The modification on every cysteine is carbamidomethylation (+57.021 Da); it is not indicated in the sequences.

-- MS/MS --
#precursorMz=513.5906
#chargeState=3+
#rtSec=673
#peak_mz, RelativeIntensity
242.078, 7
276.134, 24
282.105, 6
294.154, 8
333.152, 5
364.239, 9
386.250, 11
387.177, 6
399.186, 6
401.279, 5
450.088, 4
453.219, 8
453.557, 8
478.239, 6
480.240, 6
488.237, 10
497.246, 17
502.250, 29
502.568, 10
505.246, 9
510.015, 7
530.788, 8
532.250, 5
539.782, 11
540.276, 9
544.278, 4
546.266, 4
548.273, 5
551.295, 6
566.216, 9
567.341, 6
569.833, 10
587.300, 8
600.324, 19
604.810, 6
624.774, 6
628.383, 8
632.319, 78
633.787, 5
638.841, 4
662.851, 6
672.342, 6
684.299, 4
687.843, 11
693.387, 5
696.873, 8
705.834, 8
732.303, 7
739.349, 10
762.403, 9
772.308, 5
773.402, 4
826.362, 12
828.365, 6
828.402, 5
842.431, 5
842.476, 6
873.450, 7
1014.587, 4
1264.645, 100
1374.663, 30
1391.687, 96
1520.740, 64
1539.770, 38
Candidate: FQGQATDVELM[+15.9949]RK 90%
Mods: oxidation on M11
Formula: C65H107N19O22S
Mass error: -3.8 ppm
Backbone bonds with an ion: 5 of 12
Precursor neutral mass: 1537.750 Da
Order not fixed by the main ion series: T6-K13
Assigned peaks: [(1391.69, "y12+"), (632.32, "y11++"), (276.13, "b2+"), (600.32, "y11-CH4SO++"), (539.78, "y9++"), (687.84, "y12-NH3++"), (386.25, "y3-CH4SO+"), (842.48, "y7-CH4SO+"), (532.25, "b5+"), (333.15, "b3+"), (546.27, "internal-ELM[+15.9949]R")]

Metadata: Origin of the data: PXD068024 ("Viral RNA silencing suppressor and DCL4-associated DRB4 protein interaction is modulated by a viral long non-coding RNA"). The sample material stems from Nicotiana benthamiana. Recorded for this sample: material: leaf; treatment: TurboID-EYFP-p14 (bait); extract: streptavidin enrichment of biotinylated proteins; dose: 200 µM biotin; time: 40 h post-infiltration plus 6 h biotin; method: timsTOF Pro 2, DDA. Enzyme used for proteolysis: trypsin.